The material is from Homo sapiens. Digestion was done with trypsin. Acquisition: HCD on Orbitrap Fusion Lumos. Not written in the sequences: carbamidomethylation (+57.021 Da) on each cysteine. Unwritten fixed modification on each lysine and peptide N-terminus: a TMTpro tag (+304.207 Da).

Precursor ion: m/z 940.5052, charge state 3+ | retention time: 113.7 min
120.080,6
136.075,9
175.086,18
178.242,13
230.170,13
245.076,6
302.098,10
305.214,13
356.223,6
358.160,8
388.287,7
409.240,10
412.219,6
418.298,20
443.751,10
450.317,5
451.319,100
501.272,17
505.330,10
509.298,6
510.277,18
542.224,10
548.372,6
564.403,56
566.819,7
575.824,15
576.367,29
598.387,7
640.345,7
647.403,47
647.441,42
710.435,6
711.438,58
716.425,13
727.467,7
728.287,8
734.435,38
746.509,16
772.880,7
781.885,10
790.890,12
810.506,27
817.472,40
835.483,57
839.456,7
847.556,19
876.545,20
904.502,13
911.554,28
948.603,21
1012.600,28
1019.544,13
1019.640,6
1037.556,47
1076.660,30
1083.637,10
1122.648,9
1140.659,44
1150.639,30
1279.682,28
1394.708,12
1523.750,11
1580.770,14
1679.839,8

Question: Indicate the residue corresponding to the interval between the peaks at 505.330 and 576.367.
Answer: Gap 71.037: alanine (A), residue mass 71.037.

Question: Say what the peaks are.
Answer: 451.319 is y1, 564.403 is y2, 711.438 is y3, 356.223 is y3^2, 810.506 is y4, 911.554 is y5, 1012.600 is y6, 1083.637 is y7, 1140.659 is y8, 418.298 is b1, 505.330 is b2, 576.367 is b3, 647.403 is b4, 734.435 is b5, 835.483 is b6, 1037.556 is b7, 1150.639 is b8, 1279.682 is b9, 1394.708 is b10, 1523.750 is b11, 1580.770 is b12, 1679.839 is b13, 647.441 is y3-64, 746.509 is y4-64, 847.556 is y5-64, 948.603 is y6-64, 1019.640 is y7-64, 1076.660 is y8-64, 1122.648 is y8-18, 716.425 is b5-18, 817.472 is b6-18, 1019.544 is b7-18, 548.372 is a3, 245.076 is int ED, 302.098 is int DEG, 358.160 is int LED, 305.214 is cleaved tag

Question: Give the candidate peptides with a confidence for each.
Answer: LSAASTW[Oxidation]LEDEGVGATTVM[Oxidation]LK
Conf.: fairly confident, 90%
Not ruled out: nothing close

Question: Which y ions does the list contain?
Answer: y1, y2, y3, y4, y5, y6, y7 and y8.

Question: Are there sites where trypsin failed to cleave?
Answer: None.

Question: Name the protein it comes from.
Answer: Hypoxia up-regulated protein 1 (HYOU1, Q9Y4L1), residues 775 to 795.